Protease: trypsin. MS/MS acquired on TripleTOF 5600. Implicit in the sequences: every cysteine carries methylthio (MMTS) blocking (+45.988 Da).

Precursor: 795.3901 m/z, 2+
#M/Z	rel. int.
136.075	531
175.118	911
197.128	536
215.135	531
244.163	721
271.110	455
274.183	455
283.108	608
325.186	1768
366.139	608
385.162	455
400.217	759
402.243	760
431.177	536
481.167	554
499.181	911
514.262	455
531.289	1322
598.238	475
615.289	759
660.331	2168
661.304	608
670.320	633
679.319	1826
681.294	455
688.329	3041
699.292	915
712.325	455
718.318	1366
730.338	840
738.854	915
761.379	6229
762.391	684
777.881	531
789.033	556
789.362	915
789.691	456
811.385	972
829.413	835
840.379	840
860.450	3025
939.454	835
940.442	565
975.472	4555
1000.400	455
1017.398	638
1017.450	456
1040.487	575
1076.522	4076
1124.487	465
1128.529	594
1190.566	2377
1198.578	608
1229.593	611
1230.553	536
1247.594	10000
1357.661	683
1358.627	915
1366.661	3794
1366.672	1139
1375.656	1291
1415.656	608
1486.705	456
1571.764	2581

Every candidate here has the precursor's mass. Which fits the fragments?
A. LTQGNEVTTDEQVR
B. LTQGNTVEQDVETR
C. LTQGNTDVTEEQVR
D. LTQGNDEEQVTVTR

Final answer: C, LTQGNTDVTEEQVR. Totals of matched b and y ions: 13 for A, 11 for B, 19 for C and 10 for D.

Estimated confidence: 0.99
Explained peaks:
1247.594  y(11)
761.379  y(6)
975.472  y(8)
1076.522  y(9)
688.329  y(12)++
860.450  y(7)
1190.566  y(10)
660.331  y(5)
679.319  y(12)-H2O++
325.186  b(3)-H2O
531.289  y(4)
1375.656  y(12)
811.385  b(8)-H2O
738.854  y(13)++
1358.627  y(12)-NH3
175.118  y(1)
730.338  b(7)
829.413  b(8)
402.243  y(3)
400.217  b(4)
615.289  y(11)-H2O++
1229.593  y(11)-H2O
1415.656  b(13)
1230.553  y(11)-NH3
197.128  b(2)-H2O
274.183  y(2)
514.262  b(5)
712.325  b(7)-H2O